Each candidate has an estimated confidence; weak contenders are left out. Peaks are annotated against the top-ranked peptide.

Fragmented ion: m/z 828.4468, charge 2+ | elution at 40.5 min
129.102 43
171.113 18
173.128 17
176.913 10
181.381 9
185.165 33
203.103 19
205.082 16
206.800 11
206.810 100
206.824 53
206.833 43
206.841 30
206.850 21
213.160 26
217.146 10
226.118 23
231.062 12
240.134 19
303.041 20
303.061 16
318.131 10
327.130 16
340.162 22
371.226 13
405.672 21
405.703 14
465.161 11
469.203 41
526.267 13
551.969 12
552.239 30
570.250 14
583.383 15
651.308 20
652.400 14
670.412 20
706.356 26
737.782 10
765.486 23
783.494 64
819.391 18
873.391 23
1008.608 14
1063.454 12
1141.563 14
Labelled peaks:
m/z 185.165: a2
m/z 205.082: y2
m/z 213.160: b2
m/z 340.162: int. PQN
m/z 371.226: int. EKL
m/z 469.203: int. PQNE
m/z 570.250: int. PQNET
m/z 583.383: b5
m/z 652.400: b6-H2O
m/z 670.412: b6
m/z 765.486: b7-H2O
m/z 783.494: b7
m/z 873.391: y8
m/z 1008.608: b9
Call: LVEKLSLPQNETVAD
Assignment confidence: 0.90
PTMs: none
Calculated mass: 1654.8778 Da
Explained intensity: 33%
Bonds covered: 6 of 14
Protein match: Echinoderm microtubule-associated protein-like 4 (EML4, Q9HC35)
Location: 864-878
Taxon: Homo sapiens
Observed mass: 1654.879 Da
Cleavage: one end was not made by the enzyme

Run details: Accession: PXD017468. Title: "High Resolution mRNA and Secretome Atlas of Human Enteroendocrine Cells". The biological source of the sample is Homo sapiens. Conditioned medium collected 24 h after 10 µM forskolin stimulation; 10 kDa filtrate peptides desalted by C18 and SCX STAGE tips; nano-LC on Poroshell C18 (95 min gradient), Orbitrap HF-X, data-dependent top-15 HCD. Sample details: material: organoid conditioned medium; treatment: forskolin; dose: 10 µM; time: 24 h secretion after 5 days differentiation; extract: 10 kDa filtrate, endogenous peptides. Digested with trypsin. Dissociation method: HCD.